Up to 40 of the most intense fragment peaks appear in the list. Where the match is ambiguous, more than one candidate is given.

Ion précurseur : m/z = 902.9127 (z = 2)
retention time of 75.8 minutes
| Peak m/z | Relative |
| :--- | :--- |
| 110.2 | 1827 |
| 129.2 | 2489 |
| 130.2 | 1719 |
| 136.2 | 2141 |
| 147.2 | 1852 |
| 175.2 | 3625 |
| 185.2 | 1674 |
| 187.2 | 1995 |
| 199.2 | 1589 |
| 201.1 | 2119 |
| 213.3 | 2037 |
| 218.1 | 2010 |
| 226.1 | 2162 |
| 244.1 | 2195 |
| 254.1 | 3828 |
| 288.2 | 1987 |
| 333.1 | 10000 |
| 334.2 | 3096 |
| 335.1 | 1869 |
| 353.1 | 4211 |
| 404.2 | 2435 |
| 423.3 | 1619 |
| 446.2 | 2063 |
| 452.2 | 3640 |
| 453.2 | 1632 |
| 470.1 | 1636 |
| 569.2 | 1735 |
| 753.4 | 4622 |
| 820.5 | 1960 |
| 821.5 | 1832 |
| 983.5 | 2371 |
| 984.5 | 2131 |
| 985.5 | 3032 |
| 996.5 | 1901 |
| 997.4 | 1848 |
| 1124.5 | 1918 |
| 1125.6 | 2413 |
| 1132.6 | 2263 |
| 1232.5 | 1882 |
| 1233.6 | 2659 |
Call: C(+57.02)GDLQTFYSTLDQTR 99%
Molecular formula: C76H117N21O28S
Theoretical neutral mass: 1803.8098 Da
Share of listed intensity explained: 30%
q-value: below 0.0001
Organism: Salmonella phage
Precursor neutral mass: 1803.811 Da
Ions assigned: {"136.2": "Y immonium", "175.2": "y1", "218.1": "b2", "333.1": "b3", "404.2": "y3", "446.2": "b4", "820.5": "y7", "983.5": "y8", "985.5": "b8"}

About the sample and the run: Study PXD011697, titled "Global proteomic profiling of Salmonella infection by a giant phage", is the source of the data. In terms of species, the sample is from Salmonella phage SPN3US. Experimental condition: material: cells; medium: M9CA medium with glucose. The protease used was trypsin. Tandem mass spectra were obtained on Orbitrap Fusion Lumos. Expect fragment mass errors of up to 0.5 m/z.